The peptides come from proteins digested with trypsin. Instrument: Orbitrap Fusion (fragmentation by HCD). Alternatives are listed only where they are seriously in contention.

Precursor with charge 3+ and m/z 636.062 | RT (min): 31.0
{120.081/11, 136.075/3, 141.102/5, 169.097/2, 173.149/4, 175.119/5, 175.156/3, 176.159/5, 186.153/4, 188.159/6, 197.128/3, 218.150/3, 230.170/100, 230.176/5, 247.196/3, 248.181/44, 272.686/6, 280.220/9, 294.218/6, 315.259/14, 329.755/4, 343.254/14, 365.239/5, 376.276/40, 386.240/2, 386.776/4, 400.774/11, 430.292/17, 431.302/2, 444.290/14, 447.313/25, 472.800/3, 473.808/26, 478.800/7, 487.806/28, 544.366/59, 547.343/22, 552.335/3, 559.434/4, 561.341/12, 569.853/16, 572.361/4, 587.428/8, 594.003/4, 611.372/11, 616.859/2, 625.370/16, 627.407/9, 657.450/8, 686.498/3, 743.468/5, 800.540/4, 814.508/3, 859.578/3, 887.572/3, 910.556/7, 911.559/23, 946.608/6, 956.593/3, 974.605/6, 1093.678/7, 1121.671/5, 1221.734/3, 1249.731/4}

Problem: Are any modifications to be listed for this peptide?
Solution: Yes, the peptide has a TMT 6/10/11-plex tag on the N-terminus, a TMT 6/10/11-plex tag on K1 and a TMT 6/10/11-plex tag on K11.

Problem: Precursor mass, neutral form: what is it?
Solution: (m/z − 1.00728) × 3 = 1905.164 Da.

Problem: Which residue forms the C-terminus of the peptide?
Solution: Lysine (K).

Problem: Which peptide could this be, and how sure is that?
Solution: [TMT6plex]-K[TMT6plex]VNSSFQLPAK[TMT6plex]
Estimated confidence: almost certain

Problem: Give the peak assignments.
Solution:
230.170,intact tag
544.366,y_3
376.276,y_1
487.806,b_5²⁺
447.313,y_2
625.370,b_7²⁺
444.290,b_4²⁺
561.341,b_6²⁺
120.081,imm(F)
400.774,b_3²⁺
587.428,b_1
657.450,y_4
1093.678,a_6
478.800,b_5-H2O²⁺
974.605,b_5
272.686,y_3²⁺
294.218,b_1²⁺
946.608,a_5
141.102,int(PA-CO)
1121.671,b_6
800.540,b_3
1249.731,b_7
559.434,a_1
552.335,b_6-H2O²⁺
686.498,b_2
887.572,b_4
956.593,b_5-H2O
859.578,a_4
1221.734,a_7
169.097,int(PA)
616.859,b_7-NH3²⁺

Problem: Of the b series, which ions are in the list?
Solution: b1, b2, b3, b4, b5, b6 and b7.